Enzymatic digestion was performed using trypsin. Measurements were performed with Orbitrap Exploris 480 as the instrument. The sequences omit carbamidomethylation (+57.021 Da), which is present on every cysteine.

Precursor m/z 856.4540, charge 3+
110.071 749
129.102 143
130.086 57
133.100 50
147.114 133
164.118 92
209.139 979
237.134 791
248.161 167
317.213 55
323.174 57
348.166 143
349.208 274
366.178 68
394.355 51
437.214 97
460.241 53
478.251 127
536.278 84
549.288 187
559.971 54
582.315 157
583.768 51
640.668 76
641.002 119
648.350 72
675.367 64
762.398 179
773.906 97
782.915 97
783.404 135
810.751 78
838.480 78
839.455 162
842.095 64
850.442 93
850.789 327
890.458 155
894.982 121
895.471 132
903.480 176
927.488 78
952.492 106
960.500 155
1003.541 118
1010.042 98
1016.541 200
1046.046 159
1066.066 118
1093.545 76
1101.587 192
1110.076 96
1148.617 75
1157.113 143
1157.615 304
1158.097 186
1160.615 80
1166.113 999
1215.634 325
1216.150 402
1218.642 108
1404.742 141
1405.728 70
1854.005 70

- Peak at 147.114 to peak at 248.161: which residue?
  The gap equals 101.047 and corresponds to threonine (T), which has a residue mass of 101.048.

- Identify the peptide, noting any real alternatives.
  #1 HVEAVKDRIDSVSQLQNVAETTK (99%)

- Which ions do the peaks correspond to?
  y1 = 147.11; y2 = 248.16; y3 = 349.21; y4 = 478.25; y5 = 549.29; y6 = 648.35; y7 = 762.40; y8 = 890.46; y9 = 1003.54; y11 = 1218.64; y13 = 1404.74; y16^2 = 894.98; y17^2 = 952.49; y18^2 = 1016.54; y19^2 = 1066.07; y20^2 = 1101.59; y21^2 = 1166.11; y22^2 = 1215.63; b2 = 237.13; b3 = 366.18; b4 = 437.21; b5 = 536.28; b10^2 = 582.32; b12^2 = 675.37; b14^2 = 782.92; b15^2 = 839.46; b16^2 = 903.48; b17^2 = 960.50; b18^2 = 1010.04; b20^2 = 1110.08; b21^2 = 1160.62; y1-H2O = 129.10; y1-NH3 = 130.09; y4-H2O = 460.24; y21-H2O^2 = 1157.11; y21-NH3^2 = 1157.62; b3-H2O = 348.17; b14-H2O^2 = 773.91; a2 = 209.14; prec-H2O^3 = 850.44; prec-NH3^3 = 850.79; imm. H = 110.07

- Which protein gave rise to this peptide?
  ATP synthase subunit 4, mitochondrial (ATP4, P05626), residues 134 to 156.

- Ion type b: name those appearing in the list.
  b2, b3, b4, b5, b10, b12, b14, b15, b16, b17, b18, b20 and b21.